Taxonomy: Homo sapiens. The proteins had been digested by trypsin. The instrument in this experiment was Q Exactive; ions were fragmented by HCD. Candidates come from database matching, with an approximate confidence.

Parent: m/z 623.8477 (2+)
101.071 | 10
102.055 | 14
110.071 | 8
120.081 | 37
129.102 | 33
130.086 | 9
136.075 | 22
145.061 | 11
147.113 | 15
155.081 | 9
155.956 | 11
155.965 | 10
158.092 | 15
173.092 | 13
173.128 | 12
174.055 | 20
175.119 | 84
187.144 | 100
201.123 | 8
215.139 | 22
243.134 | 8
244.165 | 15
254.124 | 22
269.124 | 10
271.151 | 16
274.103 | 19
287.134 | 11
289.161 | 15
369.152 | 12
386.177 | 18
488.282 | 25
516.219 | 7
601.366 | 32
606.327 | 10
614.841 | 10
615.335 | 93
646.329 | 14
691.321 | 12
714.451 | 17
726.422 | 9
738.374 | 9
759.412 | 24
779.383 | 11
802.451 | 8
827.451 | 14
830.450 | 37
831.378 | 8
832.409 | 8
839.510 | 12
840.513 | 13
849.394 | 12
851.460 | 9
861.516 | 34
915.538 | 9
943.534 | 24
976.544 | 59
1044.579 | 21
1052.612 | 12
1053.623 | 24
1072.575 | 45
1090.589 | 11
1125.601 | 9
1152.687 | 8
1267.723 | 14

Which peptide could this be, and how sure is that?
NRDFLLALER (99%)

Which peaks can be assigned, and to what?
y_1 = 175.119; y_4 = 488.282; y_5 = 601.366; y_6 = 714.451; y_7 = 861.516; y_8 = 976.544; b_2 = 271.151; b_3 = 386.177; b_5 = 646.329; b_6 = 759.412; b_7 = 830.450; b_8 = 943.534; b_9 = 1072.575; y_1-NH3 = 158.092; y_2-NH3 = 287.134; b_2-NH3 = 254.124; b_3-NH3 = 369.152; b_4-NH3 = 516.219; a_7 = 802.451; a_8 = 915.538; a_9 = 1044.579; prec-H2O^2 = 614.841; prec-NH3^2 = 615.335; int(LE-CO) = 215.139; int(LE) = 243.134; Imm-E = 102.055; Imm-F = 120.081

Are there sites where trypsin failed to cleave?
After R2; 1 in total.

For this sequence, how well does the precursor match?
Taking 623.8488 as the calculated m/z, the error equals -1.7 ppm.

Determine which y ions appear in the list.
y1, y4, y5, y6, y7 and y8.